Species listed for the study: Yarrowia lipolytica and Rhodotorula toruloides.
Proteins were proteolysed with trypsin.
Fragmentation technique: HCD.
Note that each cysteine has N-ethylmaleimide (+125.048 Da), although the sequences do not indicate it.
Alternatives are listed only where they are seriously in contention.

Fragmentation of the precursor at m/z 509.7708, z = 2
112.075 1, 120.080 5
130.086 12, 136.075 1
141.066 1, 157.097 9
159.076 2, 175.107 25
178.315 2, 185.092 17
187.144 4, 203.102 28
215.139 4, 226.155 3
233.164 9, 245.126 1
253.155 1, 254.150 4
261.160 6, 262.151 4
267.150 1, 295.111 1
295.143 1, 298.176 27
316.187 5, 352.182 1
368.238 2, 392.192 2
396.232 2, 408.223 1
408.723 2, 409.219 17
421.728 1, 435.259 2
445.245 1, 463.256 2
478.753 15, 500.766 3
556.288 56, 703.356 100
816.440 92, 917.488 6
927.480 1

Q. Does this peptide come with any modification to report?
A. No, none.

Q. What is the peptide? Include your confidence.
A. TTLFFFSR - 99%

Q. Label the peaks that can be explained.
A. [(262.151, "y2"), (409.219, "y3"), (556.288, "y4"), (703.356, "y5"), (352.182, "y5 2+"), (816.440, "y6"), (408.723, "y6 2+"), (917.488, "y7"), (203.102, "b2"), (316.187, "b3"), (463.256, "b4"), (245.126, "y2-NH3"), (392.192, "y3-NH3"), (185.092, "b2-H2O"), (298.176, "b3-H2O"), (445.245, "b4-H2O"), (175.107, "a2"), (435.259, "a4"), (500.766, "prec-H2O 2+"), (187.144, "internal-TL-CO"), (215.139, "internal-TL"), (233.164, "internal-LF-CO"), (261.160, "internal-LF"), (267.150, "internal-FF-CO"), (295.143, "internal-FF"), (120.080, "imm. F")]

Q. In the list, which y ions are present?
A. y2, y3, y4, y5, y6 and y7.

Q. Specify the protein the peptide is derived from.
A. BY PROTMAP: gi|647399608|emb|CDR44506.1| RHTO0S09e05138g1_1 [Rhodosporidium toruloides] (FGENESH: predicted gene_11.134, A0A0K3CM68, Rhodotorula toruloides), residues 1582 to 1589.

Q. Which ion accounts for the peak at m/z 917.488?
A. The peak at m/z 917.488 is the ion y7, which here means the last 7 residues (TLFFFSR), charge 1+.